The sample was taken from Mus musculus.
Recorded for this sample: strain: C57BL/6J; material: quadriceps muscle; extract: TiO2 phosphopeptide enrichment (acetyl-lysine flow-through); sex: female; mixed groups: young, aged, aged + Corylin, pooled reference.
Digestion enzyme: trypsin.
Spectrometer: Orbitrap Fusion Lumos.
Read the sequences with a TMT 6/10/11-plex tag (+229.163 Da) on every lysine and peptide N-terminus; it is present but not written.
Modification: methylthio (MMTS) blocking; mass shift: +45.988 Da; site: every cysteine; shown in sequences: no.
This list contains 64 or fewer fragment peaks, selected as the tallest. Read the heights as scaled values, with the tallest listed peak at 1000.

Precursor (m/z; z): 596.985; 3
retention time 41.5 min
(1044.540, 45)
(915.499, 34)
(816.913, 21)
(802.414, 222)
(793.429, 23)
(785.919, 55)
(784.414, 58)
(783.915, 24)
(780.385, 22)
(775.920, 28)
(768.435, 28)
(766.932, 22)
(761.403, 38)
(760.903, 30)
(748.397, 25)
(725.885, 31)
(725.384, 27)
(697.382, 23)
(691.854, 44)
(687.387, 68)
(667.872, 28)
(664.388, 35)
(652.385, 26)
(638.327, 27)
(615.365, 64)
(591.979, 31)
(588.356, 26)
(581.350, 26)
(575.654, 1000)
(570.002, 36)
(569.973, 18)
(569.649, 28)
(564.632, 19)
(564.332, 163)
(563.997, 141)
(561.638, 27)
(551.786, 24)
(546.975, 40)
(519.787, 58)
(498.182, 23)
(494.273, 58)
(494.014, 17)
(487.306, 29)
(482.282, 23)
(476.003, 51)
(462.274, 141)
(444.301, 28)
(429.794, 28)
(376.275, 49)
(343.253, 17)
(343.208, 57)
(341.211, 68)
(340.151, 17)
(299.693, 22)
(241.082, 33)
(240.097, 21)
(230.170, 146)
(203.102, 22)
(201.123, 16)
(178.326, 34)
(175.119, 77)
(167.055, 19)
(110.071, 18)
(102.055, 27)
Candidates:
1. LTQDDLEM(ox)VRPAR | 0.99
PTMs: oxidation on M8
Monoisotopic mass: 1787.9403 Da
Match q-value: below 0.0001
Observed mass: 1787.933 Da
Fragment annotation: 102.055 = E immonium; 175.119 = y1; 230.170 = whole tag; 299.693 = y5²⁺; 343.208 = y3; 343.253 = b1; 444.301 = b2; 462.274 = y8-CH4SO²⁺; 482.282 = y4-NH3; 494.273 = y8²⁺; 519.787 = y9-CH4SO²⁺; 551.786 = y9²⁺; 575.654 = precursor-CH4SO³⁺; 581.350 = y5-NH3; 687.387 = b4; 802.414 = b5; 915.499 = b6; 1044.540 = b7